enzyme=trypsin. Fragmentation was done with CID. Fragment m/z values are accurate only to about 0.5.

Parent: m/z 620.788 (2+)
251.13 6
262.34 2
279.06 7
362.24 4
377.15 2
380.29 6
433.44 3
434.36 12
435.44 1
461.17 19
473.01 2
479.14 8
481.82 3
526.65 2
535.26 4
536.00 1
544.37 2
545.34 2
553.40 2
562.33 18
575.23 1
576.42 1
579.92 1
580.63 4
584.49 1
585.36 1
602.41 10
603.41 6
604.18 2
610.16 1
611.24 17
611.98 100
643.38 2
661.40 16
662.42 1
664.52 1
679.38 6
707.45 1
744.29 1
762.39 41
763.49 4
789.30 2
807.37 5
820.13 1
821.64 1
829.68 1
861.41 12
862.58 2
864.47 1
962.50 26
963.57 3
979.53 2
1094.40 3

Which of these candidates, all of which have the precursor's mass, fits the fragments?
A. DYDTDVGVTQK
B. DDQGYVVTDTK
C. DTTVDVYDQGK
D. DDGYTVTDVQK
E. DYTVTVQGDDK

Answer: E

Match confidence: confident
Labelled peaks: 262.34: y2+, 434.36: y4+, 661.40: y6+, 762.39: y7+, 861.41: y8+, 962.50: y9+, 481.82: y9++, 279.06: b2+, 380.29: b3+, 479.14: b4+, 679.38: b6+, 807.37: b7+, 1094.40: b10+, 544.37: y5-H2O+, 362.24: b3-H2O+, 461.17: b4-H2O+, 789.30: b7-H2O+, 251.13: a2+, 562.33: y5+ or b5-H2O+, 611.98: parent-H2O++, 435.44: y4+ 13C, 662.42: y6+ 13C, 763.49: y7+ 13C, 862.58: y8+ 13C, 963.57: y9+ 13C